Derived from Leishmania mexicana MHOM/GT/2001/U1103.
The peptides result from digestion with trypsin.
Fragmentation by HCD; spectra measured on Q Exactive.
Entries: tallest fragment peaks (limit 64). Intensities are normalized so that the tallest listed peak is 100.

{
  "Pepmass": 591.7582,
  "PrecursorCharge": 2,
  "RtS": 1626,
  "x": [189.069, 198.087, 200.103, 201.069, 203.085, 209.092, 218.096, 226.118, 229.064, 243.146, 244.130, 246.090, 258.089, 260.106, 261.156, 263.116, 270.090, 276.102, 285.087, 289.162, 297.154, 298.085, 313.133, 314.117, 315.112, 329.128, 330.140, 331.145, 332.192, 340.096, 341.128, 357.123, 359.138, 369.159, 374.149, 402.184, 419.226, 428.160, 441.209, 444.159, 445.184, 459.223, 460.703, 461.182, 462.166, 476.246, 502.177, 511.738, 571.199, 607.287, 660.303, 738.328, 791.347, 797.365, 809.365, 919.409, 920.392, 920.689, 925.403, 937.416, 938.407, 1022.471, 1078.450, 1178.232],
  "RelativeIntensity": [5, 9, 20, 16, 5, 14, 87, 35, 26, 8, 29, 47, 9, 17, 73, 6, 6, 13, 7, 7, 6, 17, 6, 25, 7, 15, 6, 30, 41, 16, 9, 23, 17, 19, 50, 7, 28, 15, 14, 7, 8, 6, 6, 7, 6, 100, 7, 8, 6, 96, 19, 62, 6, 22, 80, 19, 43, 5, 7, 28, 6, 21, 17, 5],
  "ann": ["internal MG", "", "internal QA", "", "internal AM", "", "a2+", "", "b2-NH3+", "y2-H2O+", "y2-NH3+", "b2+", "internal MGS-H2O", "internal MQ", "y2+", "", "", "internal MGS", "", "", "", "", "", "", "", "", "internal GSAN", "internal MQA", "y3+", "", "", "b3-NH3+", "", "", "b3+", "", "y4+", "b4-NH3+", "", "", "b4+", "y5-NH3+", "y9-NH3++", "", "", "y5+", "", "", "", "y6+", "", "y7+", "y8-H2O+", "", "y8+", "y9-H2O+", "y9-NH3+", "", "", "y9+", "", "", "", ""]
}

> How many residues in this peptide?
11 residues in total.

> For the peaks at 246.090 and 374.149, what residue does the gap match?
The observed gap, 128.059, agrees with the residue mass of glutamine (Q), 128.059.

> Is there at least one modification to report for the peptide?
No.

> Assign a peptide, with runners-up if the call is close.
- NMQAMMGSANK - confident

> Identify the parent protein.
Actin (LMXM_04_1230, E9AKA4), residues 25 to 35.

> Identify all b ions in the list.
b2, b3 and b4.